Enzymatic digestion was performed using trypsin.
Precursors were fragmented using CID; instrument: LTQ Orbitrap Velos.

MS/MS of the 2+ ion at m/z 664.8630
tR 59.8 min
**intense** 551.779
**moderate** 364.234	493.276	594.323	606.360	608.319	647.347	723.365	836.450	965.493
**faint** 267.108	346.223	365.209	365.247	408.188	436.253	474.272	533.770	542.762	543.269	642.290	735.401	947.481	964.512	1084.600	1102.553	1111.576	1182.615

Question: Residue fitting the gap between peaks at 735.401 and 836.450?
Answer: The observed gap, 101.049, agrees with the residue mass of threonine (T), 101.048.

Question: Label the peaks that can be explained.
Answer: 436.253 y4, 594.323 y6 +TG, 723.365 y7 +Q[Deamidated], 965.493 y9 +EI, 1102.553 y10 +H, 551.779 y10^2, 608.319 y11^2 +L, 364.234 b3 +ILH, 493.276 b4 +E, 606.360 b5 +I, 735.401 b6 +Q[Deamidated], 836.450 b7 +T, 964.512 b9 +GA, 1111.576 b10 +F, 1182.615 b11 +A, 543.269 y10-NH3^2, 346.223 b3-H2O, 947.481 b9-NH3, 267.108 internal HE

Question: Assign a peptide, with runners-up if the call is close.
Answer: ILHEIQ[Deamidated]TGAFAK, 99%

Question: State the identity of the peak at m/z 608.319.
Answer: The signal at m/z 608.319 corresponds to y11^2, namely the last 11 residues (LHEIQTGAFAK), charge 2+.